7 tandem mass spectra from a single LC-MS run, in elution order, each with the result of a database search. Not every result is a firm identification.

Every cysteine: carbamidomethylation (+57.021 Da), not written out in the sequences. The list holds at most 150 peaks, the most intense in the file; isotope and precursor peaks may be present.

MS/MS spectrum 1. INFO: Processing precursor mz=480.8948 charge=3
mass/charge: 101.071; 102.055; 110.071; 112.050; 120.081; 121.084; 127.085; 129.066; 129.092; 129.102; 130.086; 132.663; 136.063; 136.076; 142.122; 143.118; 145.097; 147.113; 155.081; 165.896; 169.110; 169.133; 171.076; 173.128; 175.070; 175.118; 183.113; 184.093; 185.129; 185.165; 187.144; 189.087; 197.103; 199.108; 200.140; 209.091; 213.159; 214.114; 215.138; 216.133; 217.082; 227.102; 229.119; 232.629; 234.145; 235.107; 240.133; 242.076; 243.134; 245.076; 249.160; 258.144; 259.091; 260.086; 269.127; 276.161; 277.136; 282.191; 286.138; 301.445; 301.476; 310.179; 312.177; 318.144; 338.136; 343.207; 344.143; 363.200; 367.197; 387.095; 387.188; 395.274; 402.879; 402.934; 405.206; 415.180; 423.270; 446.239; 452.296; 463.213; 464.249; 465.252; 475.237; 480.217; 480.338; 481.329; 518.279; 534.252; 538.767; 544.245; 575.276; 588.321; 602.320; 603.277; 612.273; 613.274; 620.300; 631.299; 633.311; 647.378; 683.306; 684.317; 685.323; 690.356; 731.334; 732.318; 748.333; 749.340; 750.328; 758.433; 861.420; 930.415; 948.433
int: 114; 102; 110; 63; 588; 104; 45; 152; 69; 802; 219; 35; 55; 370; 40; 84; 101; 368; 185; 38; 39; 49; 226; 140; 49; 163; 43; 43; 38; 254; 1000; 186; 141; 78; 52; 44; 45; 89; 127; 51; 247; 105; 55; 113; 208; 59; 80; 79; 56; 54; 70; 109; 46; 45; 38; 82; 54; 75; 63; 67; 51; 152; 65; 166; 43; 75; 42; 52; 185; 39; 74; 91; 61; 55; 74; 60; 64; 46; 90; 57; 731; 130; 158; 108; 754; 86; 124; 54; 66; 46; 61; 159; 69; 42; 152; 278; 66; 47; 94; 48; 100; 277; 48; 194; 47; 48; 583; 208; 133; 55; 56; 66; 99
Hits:
  TDFKEEPEPGYK picked at isotope +1 [99%]
Assignments: 102.055 immonium E | 120.081 immonium F | 121.084 immonium F+i | 129.102 y1-H2O | 130.086 y1-NH3 | 136.076 immonium Y | 147.113 y1 | 189.087 a2 | 217.082 b2 | 232.629 y4^2 | 310.179 y2 | 318.144 int. PGY | 367.197 y3 | 387.188 int. KEE | 446.239 y4-H2O | 464.249 y4 | 465.252 y4+i | 538.767 y9^2 | 575.276 y5-H2O | 603.277 b5-H2O | 732.318 b6-H2O | 750.328 b6 | 930.415 y8-H2O | 948.433 y8

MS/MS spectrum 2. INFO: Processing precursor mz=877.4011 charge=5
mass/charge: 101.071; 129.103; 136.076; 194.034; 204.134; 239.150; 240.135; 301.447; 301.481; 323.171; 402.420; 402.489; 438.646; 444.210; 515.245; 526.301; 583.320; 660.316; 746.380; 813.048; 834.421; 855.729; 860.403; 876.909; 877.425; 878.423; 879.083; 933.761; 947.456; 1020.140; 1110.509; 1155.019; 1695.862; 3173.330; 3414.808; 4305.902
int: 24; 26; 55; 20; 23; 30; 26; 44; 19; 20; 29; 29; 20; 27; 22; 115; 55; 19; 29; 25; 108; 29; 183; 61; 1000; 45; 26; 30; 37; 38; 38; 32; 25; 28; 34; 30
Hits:
  KQPHGQQKPSYGSGYQSHQGQQQSYN(deam)QSQYSNYGPPQGK [15%]
  KQPHGQ(deam)QKPSYGSGYQSHQGQQQSYNQSQYSNYGPPQGK [5%]
  KQPHGQQKPSYGSGYQSHQGQQQSYNQSQYSNYGPPQGK picked at isotope +1 [5%]
Deamidation and a 13C precursor both add about 1 Da.
Assignments (best match): 101.071 immonium Q | 129.103 y1-H2O | 136.076 immonium Y | 204.134 y2 | 239.150 b2-H2O | 240.135 b2-NH3 | 323.171 int. PPQ | 526.301 y5 | 583.320 y6 | 660.316 b12-NH3^2 | 746.380 y7 | 813.048 b22^3 | 855.729 b23^3 | 947.456 y9 | 1020.140 b27^3 | 1110.509 y10

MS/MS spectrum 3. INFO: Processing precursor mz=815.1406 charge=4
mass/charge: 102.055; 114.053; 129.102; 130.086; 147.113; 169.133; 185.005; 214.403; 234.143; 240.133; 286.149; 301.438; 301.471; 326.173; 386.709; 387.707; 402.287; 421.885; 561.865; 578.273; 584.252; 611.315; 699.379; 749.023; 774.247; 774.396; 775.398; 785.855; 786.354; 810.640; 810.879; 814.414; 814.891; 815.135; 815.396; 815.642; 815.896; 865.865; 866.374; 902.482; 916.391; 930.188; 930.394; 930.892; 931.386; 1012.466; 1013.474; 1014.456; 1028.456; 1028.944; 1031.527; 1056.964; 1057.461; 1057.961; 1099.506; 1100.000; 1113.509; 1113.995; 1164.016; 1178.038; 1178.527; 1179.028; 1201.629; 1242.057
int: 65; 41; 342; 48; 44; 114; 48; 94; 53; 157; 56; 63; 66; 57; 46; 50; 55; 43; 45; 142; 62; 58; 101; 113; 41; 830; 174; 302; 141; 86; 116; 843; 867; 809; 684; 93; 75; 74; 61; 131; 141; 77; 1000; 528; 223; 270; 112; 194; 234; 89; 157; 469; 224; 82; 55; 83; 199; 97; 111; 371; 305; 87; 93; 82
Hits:
  REPVEQTGDGERTDCEPVGLEKPVEQSSK picked at isotope +1 [99%]
Assignments: 102.055 immonium E | 129.102 y1-H2O | 130.086 y1-NH3 | 147.113 y1 | 234.143 y2 | 286.149 b2 | 387.707 y7^2 | 578.273 y5 | 611.315 b5 | 699.379 y13^2 | 749.023 y20^3 | 774.396 y7 | 775.398 y7+i | 785.855 b14^2 | 786.354 b14^2+i | 810.640 precursor-NH3^4 | 814.891 precursor^4 | 815.135 precursor^4+i | 865.865 b15^2 | 866.374 b15^2+i | 902.482 y8 | 930.394 b16^2 | 930.892 b16^2+i | 931.386 b16^2+2i | 1012.466 b9 | 1013.474 b9+i | 1028.456 b18^2 | 1031.527 y9 | 1056.964 b19^2 | 1057.461 b19^2+i | 1057.961 b19^2+2i | 1113.509 b20^2 | 1178.038 b21^2 | 1201.629 y11 | 1242.057 b22^2

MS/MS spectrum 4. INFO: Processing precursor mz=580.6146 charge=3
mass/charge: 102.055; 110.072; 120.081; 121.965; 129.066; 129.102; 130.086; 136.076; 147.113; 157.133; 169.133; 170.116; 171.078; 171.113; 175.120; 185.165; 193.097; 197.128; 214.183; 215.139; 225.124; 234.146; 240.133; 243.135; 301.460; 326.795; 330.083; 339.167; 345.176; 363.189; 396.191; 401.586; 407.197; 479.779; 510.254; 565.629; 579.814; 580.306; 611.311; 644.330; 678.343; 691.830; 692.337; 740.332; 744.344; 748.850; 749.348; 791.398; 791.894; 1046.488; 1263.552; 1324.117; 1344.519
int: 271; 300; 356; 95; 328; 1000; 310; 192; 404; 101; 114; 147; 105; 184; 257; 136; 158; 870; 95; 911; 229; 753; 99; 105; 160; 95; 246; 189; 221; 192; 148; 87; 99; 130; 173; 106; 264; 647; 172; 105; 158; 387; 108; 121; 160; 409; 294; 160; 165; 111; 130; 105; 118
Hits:
  EINGIRDESNTFESK picked at isotope +1 [99%]
Assignments: 102.055 a1 | 120.081 immonium F | 129.102 y1-H2O | 130.086 y1-NH3 | 147.113 y1 | 171.113 int. GI | 215.139 a2 | 225.124 b2-H2O | 234.146 y2 | 243.135 b2 | 339.167 b3-H2O | 345.176 y3-H2O | 363.189 y3 | 396.191 b4-H2O | 510.254 y4 | 611.311 y5 | 691.830 y12^2 | 692.337 y12^2+i | 740.332 y13-NH3^2 | 744.344 b13-H2O^2 | 748.850 y13^2 | 749.348 y13^2+i

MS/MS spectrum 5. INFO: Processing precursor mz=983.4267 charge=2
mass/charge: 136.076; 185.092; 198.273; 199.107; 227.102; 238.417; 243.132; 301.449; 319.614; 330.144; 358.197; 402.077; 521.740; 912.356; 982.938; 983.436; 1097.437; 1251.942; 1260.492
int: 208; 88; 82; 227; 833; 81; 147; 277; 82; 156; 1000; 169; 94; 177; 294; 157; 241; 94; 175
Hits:
  NSENHCGIANYPSYPEI picked at isotope +1 [90%]
Assignments: 136.076 immonium Y | 185.092 int. PS | 199.107 int. PE-CO | 227.102 int. PE | 243.132 y2-H2O | 358.197 y3 | 912.356 b8 | 1097.437 b10 | 1260.492 b11

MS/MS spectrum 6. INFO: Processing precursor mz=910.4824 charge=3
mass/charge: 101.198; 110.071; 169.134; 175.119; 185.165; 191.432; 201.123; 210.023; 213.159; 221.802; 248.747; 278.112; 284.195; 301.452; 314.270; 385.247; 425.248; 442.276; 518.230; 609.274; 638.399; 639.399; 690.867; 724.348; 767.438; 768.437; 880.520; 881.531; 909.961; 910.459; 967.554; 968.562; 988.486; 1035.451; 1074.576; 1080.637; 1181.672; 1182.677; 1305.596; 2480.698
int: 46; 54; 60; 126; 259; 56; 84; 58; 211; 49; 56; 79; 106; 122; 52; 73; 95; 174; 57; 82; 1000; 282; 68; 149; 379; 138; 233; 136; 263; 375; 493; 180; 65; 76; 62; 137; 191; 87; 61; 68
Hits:
  VIAEPQNHAETQEVTLSLEPVPVAR picked at isotope +2 [90%]
Assignments: 110.071 immonium H | 175.119 y1 | 185.165 a2 | 201.123 int. VT | 213.159 b2 | 284.195 b3 | 425.248 y4-NH3 | 442.276 y4 | 638.399 y6 | 639.399 y6+i | 724.348 b13^2 | 767.438 y7 | 768.437 y7+i | 880.520 y8 | 881.531 y8+i | 967.554 y9 | 968.562 y9+i | 1080.637 y10

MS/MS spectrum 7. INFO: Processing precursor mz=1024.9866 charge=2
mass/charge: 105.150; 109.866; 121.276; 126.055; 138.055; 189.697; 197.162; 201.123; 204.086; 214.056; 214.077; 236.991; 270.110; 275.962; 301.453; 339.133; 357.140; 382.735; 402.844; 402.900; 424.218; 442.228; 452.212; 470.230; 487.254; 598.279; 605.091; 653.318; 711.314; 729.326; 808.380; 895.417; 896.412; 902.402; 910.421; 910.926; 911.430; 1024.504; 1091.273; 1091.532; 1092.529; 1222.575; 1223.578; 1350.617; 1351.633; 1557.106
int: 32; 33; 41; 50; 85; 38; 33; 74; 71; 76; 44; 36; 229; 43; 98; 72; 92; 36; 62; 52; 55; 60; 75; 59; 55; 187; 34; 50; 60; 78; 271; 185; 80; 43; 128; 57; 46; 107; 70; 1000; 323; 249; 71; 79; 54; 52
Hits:
  DLPGDSLQMPVSPSSSTSSR picked at isotope +1 [90%]
Assignments: 201.123 a2 | 270.110 int. PGD | 357.140 int. PGDS | 598.279 int. PGDSLQ | 711.314 y7 | 808.380 y8 | 895.417 y9 | 910.421 y18^2 | 910.926 y18^2+i | 911.430 y18^2+2i | 1091.532 y11 | 1092.529 y11+i | 1222.575 y12 | 1223.578 y12+i | 1350.617 y13

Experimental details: Organism(s): Sus scrofa domesticus. The proteins had been digested by trypsin. These are HCD spectra acquired on Q Exactive HF.